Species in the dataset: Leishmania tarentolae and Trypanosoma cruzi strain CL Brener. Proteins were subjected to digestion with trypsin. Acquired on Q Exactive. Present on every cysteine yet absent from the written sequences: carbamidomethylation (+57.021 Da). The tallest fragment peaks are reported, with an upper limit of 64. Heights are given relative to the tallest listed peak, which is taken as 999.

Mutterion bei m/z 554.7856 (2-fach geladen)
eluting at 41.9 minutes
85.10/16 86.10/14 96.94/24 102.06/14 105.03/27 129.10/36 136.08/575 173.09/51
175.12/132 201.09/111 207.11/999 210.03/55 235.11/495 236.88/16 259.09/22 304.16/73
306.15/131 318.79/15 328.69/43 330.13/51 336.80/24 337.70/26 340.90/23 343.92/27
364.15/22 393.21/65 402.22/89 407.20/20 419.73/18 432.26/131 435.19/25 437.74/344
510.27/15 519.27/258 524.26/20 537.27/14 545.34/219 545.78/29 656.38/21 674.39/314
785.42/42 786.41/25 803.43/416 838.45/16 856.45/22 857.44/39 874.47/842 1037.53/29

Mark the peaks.
  175.12 y1
  304.16 y2
  432.26 y3
  545.34 y4
  674.39 y5
  337.70 y5^2
  803.43 y6
  402.22 y6^2
  874.47 y7
  437.74 y7^2
  1037.53 y8
  519.27 y8^2
  235.11 b2
  306.15 b3
  435.19 b4
  656.38 y5-18
  328.69 y5-18^2
  785.42 y6-18
  393.21 y6-18^2
  856.45 y7-18
  857.44 y7-17
  510.27 y8-18^2
  207.11 a2
  407.20 a4
  545.78 p-18^2
  173.09 int. AE-28
  201.09 int. AE
  259.09 int. EE
  330.13 int. AEE
  364.15 int. YAE
  86.10 Imm-L/I
  102.06 Imm-E
  136.08 Imm-Y

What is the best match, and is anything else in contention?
{"AYAEELKER": 0.99}

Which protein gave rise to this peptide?
JAB1/MPN/MOV34 metalloenzyme domain-containing protein (Tc00.1047053510421.210, Q4DXR1, Trypanosoma cruzi), residues 61 to 69; it is shared, with other genes numbering 1.

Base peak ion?
m/z 207.11 is assigned as a2, that is, the first 2 residues (AY), charge 1+, minus CO.